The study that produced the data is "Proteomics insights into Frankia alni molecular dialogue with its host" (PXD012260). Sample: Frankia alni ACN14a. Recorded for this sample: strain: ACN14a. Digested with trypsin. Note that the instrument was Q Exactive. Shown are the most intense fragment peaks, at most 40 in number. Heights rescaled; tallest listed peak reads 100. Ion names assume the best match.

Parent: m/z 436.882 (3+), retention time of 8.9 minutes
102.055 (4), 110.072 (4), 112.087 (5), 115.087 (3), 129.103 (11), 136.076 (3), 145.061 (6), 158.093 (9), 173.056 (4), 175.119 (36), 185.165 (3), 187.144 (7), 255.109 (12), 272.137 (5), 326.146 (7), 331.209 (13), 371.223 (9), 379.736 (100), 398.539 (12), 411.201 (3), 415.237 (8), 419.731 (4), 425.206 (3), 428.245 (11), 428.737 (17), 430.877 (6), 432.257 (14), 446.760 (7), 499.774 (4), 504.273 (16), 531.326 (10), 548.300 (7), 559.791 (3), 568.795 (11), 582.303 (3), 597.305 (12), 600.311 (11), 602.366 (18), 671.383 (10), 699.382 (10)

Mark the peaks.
{"102.055": "imm E", "112.087": "imm R-NH3", "136.076": "imm Y", "145.061": "a2", "158.093": "y1-NH3", "173.056": "b2", "175.119": "y1", "331.209": "y3", "398.539": "y11^3", "430.877": "precursor-H2O^3", "446.760": "y8^2", "504.273": "y9^2", "559.791": "y10-H2O^2", "568.795": "y10^2", "597.305": "y11^2"}

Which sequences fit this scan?
DGEDRYGGKGVR (99%)